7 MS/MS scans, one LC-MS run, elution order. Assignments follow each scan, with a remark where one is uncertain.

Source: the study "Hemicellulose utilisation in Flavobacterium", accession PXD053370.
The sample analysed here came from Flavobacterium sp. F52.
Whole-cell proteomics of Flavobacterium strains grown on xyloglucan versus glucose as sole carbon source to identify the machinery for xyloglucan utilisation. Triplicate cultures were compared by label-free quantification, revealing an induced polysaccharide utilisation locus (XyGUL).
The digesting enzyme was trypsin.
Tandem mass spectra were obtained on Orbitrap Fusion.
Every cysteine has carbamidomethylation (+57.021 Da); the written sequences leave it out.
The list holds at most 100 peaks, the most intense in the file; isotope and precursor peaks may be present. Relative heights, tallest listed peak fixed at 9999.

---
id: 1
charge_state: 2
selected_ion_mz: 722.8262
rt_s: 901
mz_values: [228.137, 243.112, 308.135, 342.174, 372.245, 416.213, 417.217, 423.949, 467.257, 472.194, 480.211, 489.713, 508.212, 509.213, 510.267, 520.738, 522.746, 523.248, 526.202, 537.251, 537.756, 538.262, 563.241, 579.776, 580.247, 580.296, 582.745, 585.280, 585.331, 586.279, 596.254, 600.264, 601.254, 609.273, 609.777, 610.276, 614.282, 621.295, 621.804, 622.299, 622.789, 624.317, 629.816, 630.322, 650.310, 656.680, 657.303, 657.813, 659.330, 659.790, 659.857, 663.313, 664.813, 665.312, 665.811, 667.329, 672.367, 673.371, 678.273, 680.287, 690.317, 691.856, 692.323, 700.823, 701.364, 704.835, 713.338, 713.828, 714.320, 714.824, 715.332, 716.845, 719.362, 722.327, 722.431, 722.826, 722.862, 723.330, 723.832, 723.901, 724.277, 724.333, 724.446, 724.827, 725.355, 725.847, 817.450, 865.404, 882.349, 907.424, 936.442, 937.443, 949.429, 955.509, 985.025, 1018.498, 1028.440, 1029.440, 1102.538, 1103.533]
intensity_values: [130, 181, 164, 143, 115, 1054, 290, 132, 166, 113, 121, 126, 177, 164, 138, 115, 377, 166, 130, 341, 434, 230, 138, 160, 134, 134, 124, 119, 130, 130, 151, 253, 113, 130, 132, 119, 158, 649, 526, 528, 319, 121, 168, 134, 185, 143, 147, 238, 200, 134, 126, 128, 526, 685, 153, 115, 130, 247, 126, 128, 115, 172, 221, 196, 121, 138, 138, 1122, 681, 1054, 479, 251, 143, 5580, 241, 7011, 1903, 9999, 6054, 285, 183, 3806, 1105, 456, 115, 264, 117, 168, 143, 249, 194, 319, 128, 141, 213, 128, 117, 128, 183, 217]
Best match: no confident match
Measured neutral mass: 1443.638 Da
Part of the spectrum fits: DSPAHATNSFPGDK, charge 2, m/z 722.33; its peaks: y4 at 416.21, b5 at 508.21, y6 at 650.31, y8 at 865.40, y9 at 936.44, b10 at 1028.44

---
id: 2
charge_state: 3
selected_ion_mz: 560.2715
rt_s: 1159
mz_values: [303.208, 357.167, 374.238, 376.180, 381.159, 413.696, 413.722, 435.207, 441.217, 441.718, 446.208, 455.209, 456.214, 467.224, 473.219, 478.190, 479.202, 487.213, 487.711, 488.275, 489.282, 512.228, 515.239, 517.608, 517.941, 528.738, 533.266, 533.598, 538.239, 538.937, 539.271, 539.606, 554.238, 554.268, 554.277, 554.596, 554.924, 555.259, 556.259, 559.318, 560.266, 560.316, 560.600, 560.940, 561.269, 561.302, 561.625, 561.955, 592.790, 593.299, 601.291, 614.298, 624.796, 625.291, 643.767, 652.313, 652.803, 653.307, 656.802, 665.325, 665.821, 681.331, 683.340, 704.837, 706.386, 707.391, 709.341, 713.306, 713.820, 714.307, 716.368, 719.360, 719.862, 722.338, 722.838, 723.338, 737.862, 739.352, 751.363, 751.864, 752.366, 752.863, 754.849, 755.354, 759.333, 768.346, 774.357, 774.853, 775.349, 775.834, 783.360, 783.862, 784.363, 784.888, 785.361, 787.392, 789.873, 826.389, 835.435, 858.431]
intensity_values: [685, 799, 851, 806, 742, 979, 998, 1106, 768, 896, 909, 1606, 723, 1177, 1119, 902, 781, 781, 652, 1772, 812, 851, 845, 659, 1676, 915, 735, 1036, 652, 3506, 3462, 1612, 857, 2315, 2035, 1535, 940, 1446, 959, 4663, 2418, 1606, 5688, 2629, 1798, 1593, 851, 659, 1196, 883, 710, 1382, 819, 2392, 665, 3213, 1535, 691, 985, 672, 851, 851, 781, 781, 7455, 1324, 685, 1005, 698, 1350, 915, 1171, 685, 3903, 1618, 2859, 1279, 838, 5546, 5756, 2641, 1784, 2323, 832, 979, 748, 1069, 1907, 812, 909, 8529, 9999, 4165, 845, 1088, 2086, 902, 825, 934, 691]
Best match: IGM(ox)LHGNSM(ox)FANAGVK (prob. 99%)
Calculated mass: 1677.7967 Da
Measured neutral mass: 1677.793 Da
Residues the ladder does not order: H5-N7, F10-N12, A13-K16
Peak identities: y4 at 374.24, b8^2 at 413.70, b9^2 at 487.21, b9^2 M+1 at 487.71, parent-CH4SO^3 at 538.94, parent-CH4SO^3 M+1 at 539.27, parent-CH4SO^3 M+2 at 539.61, parent-H2O^3 at 554.27, y12-CH4SO^2 at 592.79, y12^2 at 624.80, y13^2 at 681.33, y7 at 706.39, y7 M+1 at 707.39, b7 at 739.35, y15-CH4SO^2 at 751.36, y15-CH4SO^2 M+1 at 751.86, y15-CH4SO^2 M+2 at 752.37, y15-CH4SO^2 M+3 at 752.86, y14^2 at 754.85, y14^2 M+1 at 755.35, y15-H2O^2 at 774.36, y15-NH3^2 at 774.85, y15-NH3^2 M+1 at 775.35, y15^2 at 783.36, y15^2 M+1 at 783.86, y15^2 M+2 at 784.36, b8 at 826.39

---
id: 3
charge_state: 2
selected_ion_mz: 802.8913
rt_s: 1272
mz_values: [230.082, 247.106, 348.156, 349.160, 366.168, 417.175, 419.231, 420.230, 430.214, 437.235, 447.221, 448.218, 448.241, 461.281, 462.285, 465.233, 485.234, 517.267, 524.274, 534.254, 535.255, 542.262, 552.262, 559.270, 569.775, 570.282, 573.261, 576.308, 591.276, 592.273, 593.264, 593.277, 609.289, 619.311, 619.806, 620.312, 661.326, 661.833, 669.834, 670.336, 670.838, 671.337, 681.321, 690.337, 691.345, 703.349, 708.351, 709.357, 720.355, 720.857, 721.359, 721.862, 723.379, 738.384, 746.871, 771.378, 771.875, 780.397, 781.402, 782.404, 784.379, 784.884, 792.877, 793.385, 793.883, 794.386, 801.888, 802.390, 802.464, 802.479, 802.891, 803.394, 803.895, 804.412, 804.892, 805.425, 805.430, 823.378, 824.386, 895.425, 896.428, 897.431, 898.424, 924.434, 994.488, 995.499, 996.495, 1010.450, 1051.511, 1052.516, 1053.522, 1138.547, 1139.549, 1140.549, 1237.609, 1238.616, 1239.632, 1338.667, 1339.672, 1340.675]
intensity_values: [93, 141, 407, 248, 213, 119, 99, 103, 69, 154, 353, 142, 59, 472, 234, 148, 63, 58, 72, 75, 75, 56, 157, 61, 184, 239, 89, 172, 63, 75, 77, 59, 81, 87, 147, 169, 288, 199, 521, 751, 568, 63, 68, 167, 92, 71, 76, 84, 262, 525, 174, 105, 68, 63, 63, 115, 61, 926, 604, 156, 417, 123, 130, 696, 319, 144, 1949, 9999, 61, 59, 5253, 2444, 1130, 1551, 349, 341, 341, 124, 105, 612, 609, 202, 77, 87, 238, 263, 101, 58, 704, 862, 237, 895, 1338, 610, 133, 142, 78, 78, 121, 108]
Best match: unknown
Measured neutral mass: 1603.768 Da
Part of the spectrum fits: YTTVSGVDGFDGTRK, charge 2, m/z 801.89; its peaks: b3 at 366.17, y4 at 461.28, b4 at 465.23, b5 at 552.26, y5 at 576.31, b6 at 609.29, y6 at 723.38, y7 at 780.40, b8 at 823.38, y8 at 895.43, y10 at 1051.51, y11 at 1138.55, y12 at 1237.61, y13 at 1338.67

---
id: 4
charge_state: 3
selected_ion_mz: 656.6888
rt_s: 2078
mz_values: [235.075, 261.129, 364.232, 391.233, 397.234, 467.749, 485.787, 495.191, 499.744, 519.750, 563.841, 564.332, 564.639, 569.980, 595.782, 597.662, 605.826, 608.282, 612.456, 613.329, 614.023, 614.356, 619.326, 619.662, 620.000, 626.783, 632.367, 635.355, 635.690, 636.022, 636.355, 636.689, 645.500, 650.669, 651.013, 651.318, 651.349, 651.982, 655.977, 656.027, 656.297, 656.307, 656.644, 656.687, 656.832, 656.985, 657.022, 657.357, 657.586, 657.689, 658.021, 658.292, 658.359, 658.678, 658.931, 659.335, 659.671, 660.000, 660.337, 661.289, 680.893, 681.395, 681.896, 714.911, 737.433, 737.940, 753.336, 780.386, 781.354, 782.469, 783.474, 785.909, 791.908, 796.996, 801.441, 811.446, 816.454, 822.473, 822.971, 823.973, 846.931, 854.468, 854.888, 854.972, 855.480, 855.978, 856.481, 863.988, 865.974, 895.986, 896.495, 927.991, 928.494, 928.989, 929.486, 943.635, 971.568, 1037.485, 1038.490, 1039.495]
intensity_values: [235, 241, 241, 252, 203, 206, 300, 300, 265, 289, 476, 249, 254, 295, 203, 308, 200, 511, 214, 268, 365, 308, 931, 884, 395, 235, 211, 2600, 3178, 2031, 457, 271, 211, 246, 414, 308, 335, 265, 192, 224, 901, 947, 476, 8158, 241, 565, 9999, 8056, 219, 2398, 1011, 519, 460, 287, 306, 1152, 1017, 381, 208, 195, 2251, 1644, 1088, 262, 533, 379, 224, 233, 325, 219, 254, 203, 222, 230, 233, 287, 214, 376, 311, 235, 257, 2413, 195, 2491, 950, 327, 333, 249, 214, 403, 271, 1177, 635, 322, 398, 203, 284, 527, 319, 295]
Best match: IM(ox)SM(ox)LPHRPPFLLIDR (prob. 99%)
Calculated mass: 1967.0485 Da
Measured neutral mass: 1967.045 Da
Residues the ladder does not order: S3-M4, P9-R16
Peak identities: b2 at 261.13, y8^2 at 485.79, b4 at 495.19, b8^2 at 499.74, y9^2 at 563.84, y14^3 at 569.98, b5 at 608.28, y10^2 at 632.37, parent-CH4SO^3 at 635.36, parent-CH4SO^3 M+1 at 635.69, parent-CH4SO^3 M+2 at 636.02, parent-CH4SO^3 M+3 at 636.36, parent-NH3^3 at 651.01, parent-NH3^3 M+1 at 651.35, parent^3 at 656.69, parent^3 M+1 at 657.02, parent^3 M+2 at 657.36, parent^3 M+3 at 657.69, y11^2 at 680.89, y11^2 M+1 at 681.40, y11^2 M+2 at 681.90, y12^2 at 737.43, y12^2 M+1 at 737.94, y14-CH4SO^2 at 822.47, y14-CH4SO^2 M+1 at 822.97, y14^2 at 854.47, y14^2 M+1 at 854.97, y14^2 M+2 at 855.48, y14^2 M+3 at 855.98, y15-CH4SO^2 at 895.99, y15-CH4SO^2 M+1 at 896.50, y15^2 at 927.99, y15^2 M+1 at 928.49, y15^2 M+2 at 928.99, y15^2 M+3 at 929.49

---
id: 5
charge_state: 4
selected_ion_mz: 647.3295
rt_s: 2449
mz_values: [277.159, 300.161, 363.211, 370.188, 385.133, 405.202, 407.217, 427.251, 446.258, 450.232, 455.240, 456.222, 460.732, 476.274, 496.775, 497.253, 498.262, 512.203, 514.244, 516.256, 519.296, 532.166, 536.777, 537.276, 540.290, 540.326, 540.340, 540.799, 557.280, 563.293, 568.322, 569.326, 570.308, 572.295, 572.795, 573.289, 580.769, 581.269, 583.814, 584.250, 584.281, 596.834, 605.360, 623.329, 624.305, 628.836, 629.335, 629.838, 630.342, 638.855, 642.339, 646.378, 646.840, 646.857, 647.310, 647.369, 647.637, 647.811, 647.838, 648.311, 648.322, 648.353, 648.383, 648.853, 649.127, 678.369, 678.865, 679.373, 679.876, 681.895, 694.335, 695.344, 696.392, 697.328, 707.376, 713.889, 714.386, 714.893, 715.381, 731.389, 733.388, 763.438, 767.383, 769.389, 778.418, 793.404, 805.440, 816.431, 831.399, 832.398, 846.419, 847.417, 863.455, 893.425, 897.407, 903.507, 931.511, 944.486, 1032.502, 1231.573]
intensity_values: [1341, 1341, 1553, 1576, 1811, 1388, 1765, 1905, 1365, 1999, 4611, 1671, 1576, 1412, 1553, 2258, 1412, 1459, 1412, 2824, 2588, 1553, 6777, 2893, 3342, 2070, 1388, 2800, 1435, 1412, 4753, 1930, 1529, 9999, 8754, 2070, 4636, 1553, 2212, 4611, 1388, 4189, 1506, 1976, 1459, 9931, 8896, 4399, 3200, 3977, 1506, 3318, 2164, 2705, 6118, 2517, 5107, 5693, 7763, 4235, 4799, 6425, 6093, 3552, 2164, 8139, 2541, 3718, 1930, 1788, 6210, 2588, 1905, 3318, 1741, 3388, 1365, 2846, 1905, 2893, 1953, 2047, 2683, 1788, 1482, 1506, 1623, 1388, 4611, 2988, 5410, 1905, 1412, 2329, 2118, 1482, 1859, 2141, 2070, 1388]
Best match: unassigned
Measured neutral mass: 2585.289 Da

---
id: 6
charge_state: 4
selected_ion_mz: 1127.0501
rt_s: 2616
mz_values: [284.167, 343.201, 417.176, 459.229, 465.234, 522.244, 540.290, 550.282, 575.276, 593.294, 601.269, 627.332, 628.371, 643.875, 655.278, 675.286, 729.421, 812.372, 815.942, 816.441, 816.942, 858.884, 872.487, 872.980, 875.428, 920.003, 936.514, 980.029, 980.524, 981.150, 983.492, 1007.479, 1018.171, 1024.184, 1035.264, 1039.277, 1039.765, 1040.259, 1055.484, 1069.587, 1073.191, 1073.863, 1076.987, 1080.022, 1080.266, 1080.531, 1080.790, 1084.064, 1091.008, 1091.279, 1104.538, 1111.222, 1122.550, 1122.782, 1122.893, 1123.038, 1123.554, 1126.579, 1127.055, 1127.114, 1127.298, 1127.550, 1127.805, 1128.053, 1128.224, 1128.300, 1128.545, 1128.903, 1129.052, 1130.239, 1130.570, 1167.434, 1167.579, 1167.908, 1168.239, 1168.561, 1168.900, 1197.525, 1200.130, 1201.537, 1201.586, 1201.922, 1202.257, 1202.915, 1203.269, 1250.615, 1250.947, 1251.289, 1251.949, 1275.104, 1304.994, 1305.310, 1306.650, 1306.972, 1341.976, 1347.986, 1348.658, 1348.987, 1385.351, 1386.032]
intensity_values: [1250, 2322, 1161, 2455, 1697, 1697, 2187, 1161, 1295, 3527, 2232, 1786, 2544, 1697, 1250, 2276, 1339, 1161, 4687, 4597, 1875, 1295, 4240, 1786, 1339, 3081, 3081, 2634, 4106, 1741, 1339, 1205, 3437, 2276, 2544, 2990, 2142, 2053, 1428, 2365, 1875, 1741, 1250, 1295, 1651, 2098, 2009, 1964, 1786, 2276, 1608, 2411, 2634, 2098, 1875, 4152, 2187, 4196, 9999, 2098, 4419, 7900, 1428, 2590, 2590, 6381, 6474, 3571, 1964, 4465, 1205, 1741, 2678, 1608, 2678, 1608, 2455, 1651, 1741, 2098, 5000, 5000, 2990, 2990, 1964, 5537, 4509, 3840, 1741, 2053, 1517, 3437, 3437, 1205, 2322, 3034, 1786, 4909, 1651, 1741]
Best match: unassigned
Measured neutral mass: 4504.171 Da

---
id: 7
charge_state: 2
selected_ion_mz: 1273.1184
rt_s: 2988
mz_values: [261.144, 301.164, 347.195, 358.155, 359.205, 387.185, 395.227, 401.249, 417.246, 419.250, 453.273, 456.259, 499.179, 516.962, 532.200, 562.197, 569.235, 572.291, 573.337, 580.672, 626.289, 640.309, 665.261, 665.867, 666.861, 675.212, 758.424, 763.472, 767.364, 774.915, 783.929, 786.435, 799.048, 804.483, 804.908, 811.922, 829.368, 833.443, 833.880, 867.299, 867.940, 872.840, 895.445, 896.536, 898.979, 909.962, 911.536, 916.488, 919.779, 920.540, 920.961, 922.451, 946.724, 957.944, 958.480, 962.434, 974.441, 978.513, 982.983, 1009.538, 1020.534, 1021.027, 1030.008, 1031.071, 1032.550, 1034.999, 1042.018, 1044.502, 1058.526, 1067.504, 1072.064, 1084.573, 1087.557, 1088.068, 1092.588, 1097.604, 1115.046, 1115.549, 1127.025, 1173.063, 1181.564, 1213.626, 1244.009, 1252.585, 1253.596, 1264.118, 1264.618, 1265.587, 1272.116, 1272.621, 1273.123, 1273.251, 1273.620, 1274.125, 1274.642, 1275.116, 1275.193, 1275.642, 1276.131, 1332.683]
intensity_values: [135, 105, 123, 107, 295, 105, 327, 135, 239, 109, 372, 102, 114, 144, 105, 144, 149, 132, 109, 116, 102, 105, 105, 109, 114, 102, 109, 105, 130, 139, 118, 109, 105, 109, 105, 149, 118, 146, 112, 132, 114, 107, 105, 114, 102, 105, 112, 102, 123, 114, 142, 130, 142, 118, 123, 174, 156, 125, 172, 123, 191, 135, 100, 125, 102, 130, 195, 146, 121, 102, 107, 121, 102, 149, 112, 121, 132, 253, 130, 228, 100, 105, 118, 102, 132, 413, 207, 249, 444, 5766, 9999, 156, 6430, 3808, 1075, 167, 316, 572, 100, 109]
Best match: unknown
Measured neutral mass: 2544.222 Da